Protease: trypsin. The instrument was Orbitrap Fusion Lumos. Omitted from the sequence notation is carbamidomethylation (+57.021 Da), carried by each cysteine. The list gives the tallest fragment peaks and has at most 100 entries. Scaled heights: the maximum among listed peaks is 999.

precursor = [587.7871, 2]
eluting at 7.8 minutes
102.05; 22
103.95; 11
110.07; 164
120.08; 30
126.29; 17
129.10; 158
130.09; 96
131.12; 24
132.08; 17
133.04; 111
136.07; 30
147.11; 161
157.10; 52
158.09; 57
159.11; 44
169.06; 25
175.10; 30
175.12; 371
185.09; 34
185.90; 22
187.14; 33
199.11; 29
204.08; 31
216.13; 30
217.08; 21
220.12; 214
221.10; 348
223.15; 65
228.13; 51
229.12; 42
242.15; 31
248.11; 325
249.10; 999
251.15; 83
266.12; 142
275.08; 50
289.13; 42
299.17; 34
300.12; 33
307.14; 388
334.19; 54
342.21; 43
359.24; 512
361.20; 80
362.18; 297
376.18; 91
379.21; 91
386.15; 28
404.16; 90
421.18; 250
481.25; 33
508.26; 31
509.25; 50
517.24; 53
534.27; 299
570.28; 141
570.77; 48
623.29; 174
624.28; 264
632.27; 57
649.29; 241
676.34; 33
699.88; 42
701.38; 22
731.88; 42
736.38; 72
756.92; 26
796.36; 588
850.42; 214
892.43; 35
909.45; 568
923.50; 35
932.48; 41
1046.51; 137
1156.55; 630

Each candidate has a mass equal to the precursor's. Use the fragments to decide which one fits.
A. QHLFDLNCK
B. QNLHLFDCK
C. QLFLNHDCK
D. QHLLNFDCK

The answer is A. The number of matched b and y ions is 10 for A, 4 for B, 4 for C and 7 for D.

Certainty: confident
Fragment assignments: y1 at 147.11, y2 at 307.14, y3 at 421.18, y4 at 534.27, y5 at 649.29, y6 at 796.36, y7 at 909.45, y8 at 1046.51, b2 at 266.12, b3 at 379.21, y1-H2O at 129.10, y1-NH3 at 130.09, y2-H2O at 289.13, y3-NH3 at 404.16, y4-NH3 at 517.24, y5-NH3 at 632.27, y7-NH3 at 892.43, b2-H2O at 248.11, b2-NH3 at 249.10, b3-H2O at 361.20, b3-NH3 at 362.18, b4-H2O at 508.26, b4-NH3 at 509.25, b5-H2O at 623.29, b5-NH3 at 624.28, b6-H2O at 736.38, b7-H2O at 850.42, internal HL-CO at 223.15, internal LN at 228.13, internal HL at 251.15, internal NC at 275.08, internal LFD at 376.18, H immonium at 110.07, F immonium at 120.08, C(cam) immonium at 133.04